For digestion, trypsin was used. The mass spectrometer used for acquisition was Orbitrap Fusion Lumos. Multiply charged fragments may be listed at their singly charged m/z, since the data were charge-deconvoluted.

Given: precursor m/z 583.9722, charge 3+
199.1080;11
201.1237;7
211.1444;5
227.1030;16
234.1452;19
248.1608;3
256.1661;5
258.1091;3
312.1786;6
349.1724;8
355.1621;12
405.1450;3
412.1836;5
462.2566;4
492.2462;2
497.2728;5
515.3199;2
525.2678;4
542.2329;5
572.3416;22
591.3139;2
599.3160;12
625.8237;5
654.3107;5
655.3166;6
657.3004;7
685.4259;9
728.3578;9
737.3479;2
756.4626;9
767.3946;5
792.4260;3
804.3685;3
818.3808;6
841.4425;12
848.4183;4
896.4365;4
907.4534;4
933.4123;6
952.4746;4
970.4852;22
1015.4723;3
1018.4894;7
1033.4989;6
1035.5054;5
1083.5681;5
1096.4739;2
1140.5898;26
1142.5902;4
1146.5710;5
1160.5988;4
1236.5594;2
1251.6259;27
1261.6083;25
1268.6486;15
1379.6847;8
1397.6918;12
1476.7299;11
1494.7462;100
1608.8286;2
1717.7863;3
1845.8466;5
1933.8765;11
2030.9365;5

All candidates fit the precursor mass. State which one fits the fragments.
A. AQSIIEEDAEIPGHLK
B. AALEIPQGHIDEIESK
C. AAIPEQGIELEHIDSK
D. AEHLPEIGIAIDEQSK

AAIPEQGIELEHIDSK, choice C.

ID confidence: 99%
Assigned peaks:
199.1080: internal PE-CO
211.1444: internal IP
227.1030: internal PE
234.1452: y2
256.1661: b3
258.1091: internal EQ
349.1724: y3
355.1621: internal PEQ
412.1836: internal PEQG
462.2566: y4
525.2678: internal PEQGI
599.3160: y5
625.8237: y11-H2O++
654.3107: internal PEQGIE
728.3578: y6
841.4425: y7
952.4746: y8-H2O
970.4852: y8
1083.5681: y9
1140.5898: y10
1251.6259: y11-NH3
1268.6486: y11
1379.6847: y12-H2O
1397.6918: y12
1476.7299: y13-H2O
1494.7462: y13